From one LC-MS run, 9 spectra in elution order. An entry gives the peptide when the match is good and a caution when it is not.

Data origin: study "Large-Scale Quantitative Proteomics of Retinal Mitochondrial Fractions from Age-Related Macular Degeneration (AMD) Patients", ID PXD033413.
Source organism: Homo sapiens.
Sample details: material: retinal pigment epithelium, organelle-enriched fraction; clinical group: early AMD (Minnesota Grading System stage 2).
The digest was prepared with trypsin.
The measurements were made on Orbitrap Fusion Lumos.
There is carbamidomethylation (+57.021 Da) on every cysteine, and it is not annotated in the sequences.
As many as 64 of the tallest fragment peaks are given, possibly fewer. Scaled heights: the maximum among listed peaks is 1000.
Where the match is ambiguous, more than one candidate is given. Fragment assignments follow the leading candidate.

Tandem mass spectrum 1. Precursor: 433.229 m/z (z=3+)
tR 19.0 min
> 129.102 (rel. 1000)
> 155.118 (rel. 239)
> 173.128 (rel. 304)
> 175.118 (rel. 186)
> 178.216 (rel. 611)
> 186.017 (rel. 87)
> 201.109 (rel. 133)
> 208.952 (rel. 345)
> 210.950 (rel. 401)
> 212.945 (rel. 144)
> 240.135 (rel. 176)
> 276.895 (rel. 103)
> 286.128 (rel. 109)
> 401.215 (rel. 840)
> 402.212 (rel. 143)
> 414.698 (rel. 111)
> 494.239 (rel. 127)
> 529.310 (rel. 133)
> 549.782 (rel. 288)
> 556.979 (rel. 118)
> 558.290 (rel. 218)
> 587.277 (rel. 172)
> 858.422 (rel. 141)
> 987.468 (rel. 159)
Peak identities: nothing assigned
Rank 1: unassigned

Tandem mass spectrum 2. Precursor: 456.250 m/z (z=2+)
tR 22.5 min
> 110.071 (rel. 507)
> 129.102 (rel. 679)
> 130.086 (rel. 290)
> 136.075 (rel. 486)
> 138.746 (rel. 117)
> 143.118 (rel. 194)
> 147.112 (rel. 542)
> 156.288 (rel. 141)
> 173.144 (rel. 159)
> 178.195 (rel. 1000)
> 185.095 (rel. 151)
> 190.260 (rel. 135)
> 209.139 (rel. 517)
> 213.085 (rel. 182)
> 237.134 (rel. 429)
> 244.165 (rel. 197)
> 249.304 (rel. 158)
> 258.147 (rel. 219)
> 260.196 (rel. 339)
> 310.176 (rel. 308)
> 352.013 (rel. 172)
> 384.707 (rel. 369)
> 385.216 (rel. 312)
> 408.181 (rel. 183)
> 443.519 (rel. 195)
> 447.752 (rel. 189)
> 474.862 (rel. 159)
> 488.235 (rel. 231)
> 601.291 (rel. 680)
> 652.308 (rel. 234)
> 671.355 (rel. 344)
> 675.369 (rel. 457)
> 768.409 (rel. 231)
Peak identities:
- 110.071: immonium H
- 129.102: y1-H2O
- 130.086: y1-NH3
- 147.112: y1
- 209.139: a2
- 237.134: b2
- 260.196: y2
- 652.308: b6
- 675.369: y6
Rank 1: HVTQADLK, possible

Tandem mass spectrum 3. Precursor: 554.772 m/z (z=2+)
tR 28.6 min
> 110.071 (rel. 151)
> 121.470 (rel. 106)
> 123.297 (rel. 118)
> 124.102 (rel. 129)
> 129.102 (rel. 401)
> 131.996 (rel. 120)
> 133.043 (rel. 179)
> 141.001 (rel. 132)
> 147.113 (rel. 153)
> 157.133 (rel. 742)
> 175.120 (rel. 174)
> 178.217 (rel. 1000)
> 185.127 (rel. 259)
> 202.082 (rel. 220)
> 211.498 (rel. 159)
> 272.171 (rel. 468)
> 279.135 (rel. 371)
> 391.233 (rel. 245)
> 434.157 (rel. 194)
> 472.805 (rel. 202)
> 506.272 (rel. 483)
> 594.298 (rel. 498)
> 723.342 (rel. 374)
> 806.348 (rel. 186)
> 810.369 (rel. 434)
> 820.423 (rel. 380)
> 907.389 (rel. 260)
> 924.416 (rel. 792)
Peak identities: nothing assigned
Rank 1: no peptide assigned

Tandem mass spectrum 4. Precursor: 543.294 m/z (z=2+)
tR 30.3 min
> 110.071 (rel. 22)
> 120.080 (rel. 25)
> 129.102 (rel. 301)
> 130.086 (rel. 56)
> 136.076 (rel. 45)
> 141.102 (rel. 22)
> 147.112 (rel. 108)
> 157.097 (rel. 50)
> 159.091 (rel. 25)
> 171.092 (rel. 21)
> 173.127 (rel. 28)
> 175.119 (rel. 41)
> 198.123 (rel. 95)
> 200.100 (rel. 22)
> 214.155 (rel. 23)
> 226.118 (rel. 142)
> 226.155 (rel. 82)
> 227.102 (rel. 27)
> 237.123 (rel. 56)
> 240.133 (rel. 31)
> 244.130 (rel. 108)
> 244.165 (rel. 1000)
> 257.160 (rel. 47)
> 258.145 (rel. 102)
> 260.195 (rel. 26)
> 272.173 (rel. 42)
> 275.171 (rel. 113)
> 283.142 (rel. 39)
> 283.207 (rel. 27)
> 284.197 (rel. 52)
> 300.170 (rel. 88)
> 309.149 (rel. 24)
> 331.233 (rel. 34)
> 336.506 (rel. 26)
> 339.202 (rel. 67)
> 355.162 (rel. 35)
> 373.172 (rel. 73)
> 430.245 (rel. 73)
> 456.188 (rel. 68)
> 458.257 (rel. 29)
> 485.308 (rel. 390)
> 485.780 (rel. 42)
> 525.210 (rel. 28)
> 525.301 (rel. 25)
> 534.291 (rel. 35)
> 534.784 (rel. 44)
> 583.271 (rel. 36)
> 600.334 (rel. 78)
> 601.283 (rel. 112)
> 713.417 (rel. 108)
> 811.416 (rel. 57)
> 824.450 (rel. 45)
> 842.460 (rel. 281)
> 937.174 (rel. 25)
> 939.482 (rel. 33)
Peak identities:
- 129.102: y1-H2O
- 130.086: y1-NH3
- 147.112: y1
- 226.118: b2-H2O
- 227.102: b2-NH3
- 244.130: b2
- 355.162: b3-H2O
- 373.172: b3
- 485.780: y9²⁺
- 534.291: parent-H2O²⁺
- 534.784: parent-NH3²⁺
- 713.417: y7
- 824.450: y8-H2O
- 842.460: y8
- 939.482: b9
Rank 1: DKEGTPPLTK, likely

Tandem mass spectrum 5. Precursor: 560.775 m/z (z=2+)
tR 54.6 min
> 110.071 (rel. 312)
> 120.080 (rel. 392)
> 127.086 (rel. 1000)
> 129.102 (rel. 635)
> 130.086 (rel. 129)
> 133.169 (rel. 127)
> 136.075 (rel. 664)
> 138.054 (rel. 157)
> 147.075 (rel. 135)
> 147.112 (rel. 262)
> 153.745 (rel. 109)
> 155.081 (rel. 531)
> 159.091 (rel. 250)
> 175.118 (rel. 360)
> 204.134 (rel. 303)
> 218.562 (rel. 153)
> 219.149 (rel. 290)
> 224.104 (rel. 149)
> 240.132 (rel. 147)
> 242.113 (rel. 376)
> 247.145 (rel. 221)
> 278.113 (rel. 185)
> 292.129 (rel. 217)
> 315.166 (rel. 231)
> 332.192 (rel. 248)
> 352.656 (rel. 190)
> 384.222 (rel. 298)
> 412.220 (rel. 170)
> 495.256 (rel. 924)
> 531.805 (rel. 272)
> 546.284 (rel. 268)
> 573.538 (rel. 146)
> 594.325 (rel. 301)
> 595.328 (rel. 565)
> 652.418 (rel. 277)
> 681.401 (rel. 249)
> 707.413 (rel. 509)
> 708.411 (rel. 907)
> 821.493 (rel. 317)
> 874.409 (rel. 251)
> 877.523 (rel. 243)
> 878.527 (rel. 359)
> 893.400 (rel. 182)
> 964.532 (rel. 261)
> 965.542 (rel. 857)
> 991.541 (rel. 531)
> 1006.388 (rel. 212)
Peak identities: nothing assigned
Rank 1: not identified
Part of the spectrum fits: GPSGLLVYQGK/2 at m/z 559.81, with y1 147.112, b2 155.081, y2 204.134, b3 242.113, y3 332.192, b5 412.220, y4 495.256, y5 594.325, y6 707.413

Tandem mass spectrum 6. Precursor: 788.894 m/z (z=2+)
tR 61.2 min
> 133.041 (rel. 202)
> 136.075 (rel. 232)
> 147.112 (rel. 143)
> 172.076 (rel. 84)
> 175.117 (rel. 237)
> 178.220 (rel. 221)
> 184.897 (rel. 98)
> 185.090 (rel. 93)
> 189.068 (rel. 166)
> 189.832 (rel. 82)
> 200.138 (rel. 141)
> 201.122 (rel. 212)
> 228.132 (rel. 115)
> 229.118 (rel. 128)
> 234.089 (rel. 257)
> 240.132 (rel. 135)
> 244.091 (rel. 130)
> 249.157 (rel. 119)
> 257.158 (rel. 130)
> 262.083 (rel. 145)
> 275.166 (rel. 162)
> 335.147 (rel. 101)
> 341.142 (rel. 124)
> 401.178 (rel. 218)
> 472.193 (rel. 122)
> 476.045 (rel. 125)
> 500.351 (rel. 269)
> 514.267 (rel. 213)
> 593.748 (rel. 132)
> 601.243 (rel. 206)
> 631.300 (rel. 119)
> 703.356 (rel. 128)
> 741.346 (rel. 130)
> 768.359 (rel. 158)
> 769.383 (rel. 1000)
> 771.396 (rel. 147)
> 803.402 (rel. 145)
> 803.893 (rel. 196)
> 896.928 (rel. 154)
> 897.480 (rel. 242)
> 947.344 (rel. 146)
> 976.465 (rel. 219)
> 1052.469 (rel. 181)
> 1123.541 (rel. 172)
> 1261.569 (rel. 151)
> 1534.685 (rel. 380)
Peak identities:
- 133.041: immonium C(cam)
- 136.075: immonium Y
- 175.117: y1
- 200.138: a2
- 228.132: b2
- 335.147: y2
- 768.359: y6
- 976.465: y8
Rank 1: NILLM(+15.99)HAGRYGCR, likely

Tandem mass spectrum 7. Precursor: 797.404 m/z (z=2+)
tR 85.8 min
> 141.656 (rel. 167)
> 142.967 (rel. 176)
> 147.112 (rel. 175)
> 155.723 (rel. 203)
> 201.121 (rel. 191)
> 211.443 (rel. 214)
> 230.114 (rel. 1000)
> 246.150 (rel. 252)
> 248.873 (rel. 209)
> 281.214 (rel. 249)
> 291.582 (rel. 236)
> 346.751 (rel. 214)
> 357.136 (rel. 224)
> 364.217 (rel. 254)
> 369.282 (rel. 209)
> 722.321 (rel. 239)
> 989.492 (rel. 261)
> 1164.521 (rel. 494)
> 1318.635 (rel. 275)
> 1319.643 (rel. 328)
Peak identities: nothing assigned
Rank 1: none found

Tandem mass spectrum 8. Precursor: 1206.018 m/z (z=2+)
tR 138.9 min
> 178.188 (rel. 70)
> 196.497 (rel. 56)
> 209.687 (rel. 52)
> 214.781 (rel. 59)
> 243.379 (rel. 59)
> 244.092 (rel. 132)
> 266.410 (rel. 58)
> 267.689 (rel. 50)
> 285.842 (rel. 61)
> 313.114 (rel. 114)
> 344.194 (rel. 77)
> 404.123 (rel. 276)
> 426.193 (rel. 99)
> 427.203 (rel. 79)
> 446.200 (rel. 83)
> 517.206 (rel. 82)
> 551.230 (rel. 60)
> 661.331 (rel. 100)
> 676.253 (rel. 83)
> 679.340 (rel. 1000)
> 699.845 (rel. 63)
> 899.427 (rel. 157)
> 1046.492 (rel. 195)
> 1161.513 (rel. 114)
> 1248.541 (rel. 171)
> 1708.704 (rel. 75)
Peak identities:
- 244.092: b2
- 344.194: y3-H2O
- 404.123: b3
- 446.200: PGYQ internal
- 517.206: b4
- 661.331: y6-H2O
- 679.340: y6
- 899.427: y8
- 1046.492: y9
Rank 1: NECLWTDMLSNFGYPGYQSK via the M+1 peak, probable
PTMs: only the fixed ones; Intensity explained: 61%

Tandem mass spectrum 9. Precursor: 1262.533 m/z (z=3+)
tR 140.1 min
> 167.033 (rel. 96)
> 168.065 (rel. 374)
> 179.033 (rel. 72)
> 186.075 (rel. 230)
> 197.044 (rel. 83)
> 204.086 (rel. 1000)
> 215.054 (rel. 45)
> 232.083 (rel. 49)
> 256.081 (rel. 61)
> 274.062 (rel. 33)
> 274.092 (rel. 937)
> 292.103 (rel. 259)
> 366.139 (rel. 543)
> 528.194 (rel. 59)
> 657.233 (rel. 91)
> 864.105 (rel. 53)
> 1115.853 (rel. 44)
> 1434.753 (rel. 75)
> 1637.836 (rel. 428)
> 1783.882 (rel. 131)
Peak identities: nothing assigned
Rank 1: no confident match